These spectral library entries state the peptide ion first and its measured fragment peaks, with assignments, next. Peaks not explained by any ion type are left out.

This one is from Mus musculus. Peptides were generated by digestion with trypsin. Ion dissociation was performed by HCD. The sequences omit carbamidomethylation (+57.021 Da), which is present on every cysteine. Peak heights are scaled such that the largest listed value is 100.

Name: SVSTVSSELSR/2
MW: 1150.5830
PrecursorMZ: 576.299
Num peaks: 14
86.097 24 imm(L/I)
159.113 100 a2+
171.076 6 internal-ST-H2O
175.119 17 y1+
187.107 45 b2+
189.087 12 internal-ST
256.129 5 b3-H2O+
357.177 13 b4-H2O+
375.234 6 y3+
591.311 12 y5+
678.340 63 y6+
777.408 22 y7+
878.458 9 y8+
965.488 38 y9+
Assignment confidence: 99%

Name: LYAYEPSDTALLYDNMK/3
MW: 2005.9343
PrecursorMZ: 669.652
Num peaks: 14
147.112 22 y1+
249.159 82 a2+
277.154 49 b2+
300.117 22 internal-PSD
348.193 24 b3+
392.195 33 y3+
393.140 32 internal-YDN
507.222 49 y4+
640.293 19 b5+
766.330 21 y6-NH3+
783.369 100 y6+
896.450 59 y7+
967.486 28 y8+
1111.483 19 b10+
Assignment confidence: 99%

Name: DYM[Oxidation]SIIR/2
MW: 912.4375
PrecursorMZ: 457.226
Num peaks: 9
86.097 100 imm(L/I)
88.040 18 a1+
136.076 30 imm(Y)
175.119 47 y1+
251.102 82 a2+
288.203 11 y2+
488.320 38 y4+
571.359 19 y5-CH4SO+
635.354 13 y5+
Assignment confidence: 99%

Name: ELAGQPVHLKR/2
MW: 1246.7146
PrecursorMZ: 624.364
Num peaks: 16
101.071 10 imm(Q)
110.072 24 imm(H)
175.119 32 y1+
215.139 46 a2+
243.133 31 b2+
257.126 12 internal-AGQ
296.161 13 b3-H2O+
303.215 10 y2+
370.207 9 internal-LAGQ
375.244 13 y6++
416.301 9 y3+
503.300 23 y9++
553.357 18 y4+
749.476 100 y6+
934.553 21 y8+
1005.591 16 y9+
Assignment confidence: 99%